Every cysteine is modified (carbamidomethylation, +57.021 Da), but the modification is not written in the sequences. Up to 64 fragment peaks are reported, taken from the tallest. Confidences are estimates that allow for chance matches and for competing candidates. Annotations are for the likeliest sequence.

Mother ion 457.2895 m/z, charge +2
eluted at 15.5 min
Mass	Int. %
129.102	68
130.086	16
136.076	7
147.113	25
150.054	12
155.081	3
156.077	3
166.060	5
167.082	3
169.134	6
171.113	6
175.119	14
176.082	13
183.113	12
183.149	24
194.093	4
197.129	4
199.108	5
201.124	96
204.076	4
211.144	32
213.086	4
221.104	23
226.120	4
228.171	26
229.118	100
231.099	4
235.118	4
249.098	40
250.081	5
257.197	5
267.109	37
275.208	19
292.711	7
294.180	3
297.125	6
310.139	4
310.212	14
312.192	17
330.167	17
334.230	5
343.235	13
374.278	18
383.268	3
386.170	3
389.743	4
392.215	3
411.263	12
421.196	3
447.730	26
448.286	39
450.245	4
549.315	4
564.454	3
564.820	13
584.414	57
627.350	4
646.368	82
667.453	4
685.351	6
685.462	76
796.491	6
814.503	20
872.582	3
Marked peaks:
- 147.113: y1 +K
- 275.208: y2 +K
- 374.278: y3 +V
- 584.414: y5 +PI
- 292.711: y5²⁺
- 685.462: y6 +T
- 343.235: y6²⁺
- 814.503: y7 +E
- 229.118: b2 +VE
- 330.167: b3 +T
- 129.102: y1-H2O
- 130.086: y1-NH3
- 257.197: y2-H2O
- 667.453: y6-H2O
- 334.230: y6-H2O²⁺
- 796.491: y7-H2O
- 201.124: a2
- 448.286: parent-H2O²⁺
- 171.113: internal-TP-CO
- 183.149: internal-PI-CO
- 199.108: internal-TP
- 211.144: internal-PI
- 213.086: internal-ET-H2O
- 228.171: internal-VK
- 231.099: internal-ET
- 294.180: internal-TPI-H2O
- 310.212: internal-PIV
- 312.192: internal-TPI
- 411.263: internal-TPIV
Peptide candidates:
* VETPIVKK (very high, 99%)
Elemental formula: C42H76N10O12 | Mass error: +0.0 ppm | Share of listed intensity explained: 66% | Bonds covered: 6 of 7 | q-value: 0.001 | Protein: RCR-type E3 ubiquitin transferase (DDB_G0284853, Q54P29) | Location: 1549-1556 | Neutral mass: 912.564 Da

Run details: Sample origin: Dictyostelium discoideum. Sample details: strain: AX3; genotype: wild type; treatment: immunoprecipitation with anti-O-Ser-fucose antibody; extract: anti-FOS immunoprecipitate. The proteins were cleaved with trypsin. Spectra were acquired by HCD fragmentation; the instrument was Q Exactive Plus.